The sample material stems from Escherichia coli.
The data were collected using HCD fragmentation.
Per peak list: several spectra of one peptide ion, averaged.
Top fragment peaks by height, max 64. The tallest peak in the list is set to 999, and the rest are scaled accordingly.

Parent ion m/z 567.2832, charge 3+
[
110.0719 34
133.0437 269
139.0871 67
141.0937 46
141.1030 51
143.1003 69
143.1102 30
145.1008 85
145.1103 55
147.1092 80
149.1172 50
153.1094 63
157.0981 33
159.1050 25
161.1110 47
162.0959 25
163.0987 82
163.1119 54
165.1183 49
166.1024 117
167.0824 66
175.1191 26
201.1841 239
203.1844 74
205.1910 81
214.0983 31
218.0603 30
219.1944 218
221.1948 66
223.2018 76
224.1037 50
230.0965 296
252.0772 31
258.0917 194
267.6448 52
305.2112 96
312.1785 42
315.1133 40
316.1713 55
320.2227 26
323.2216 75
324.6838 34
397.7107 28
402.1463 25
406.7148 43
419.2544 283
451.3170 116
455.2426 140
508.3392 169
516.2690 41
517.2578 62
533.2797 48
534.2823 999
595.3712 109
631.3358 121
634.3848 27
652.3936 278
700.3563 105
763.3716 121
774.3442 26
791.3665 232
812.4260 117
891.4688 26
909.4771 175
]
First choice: [iTRAQ8plex]-NDPC[Carbamidomethyl]PC[Carbamidomethyl]GSGK[iTRAQ8plex]
Confidence in the match: 99%
Could also be: nothing close
Formula: C55[13C]14H114N20[15N]2O23S2
Theoretical neutral mass: 1698.8279 Da
Bond coverage: 9 of 9
What each peak is: 451.3170 (y(1)); 508.3392 (y(2)); 595.3712 (y(3)); 652.3936 (y(4)); 812.4260 (y(5)); 406.7148 (y(5)^2+); 909.4771 (y(6)); 455.2426 (y(6)^2+); 419.2544 (b(1)); 534.2823 (b(2)); 631.3358 (b(3)); 791.3665 (b(4)); 634.3848 (y(4)-18); 397.7107 (y(5)-18^2+); 891.4688 (y(6)-18); 516.2690 (b(2)-18); 517.2578 (b(2)-17); 774.3442 (b(4)-17); 763.3716 (a(4)); 218.0603 (internal C[Carbamidomethyl]G); 230.0965 (internal PC[Carbamidomethyl]-28); 258.0917 (internal PC[Carbamidomethyl]); 315.1133 (internal PC[Carbamidomethyl]G); 402.1463 (internal PC[Carbamidomethyl]GS); 133.0437 (imm. C(cam)); 305.2112 (tag ion)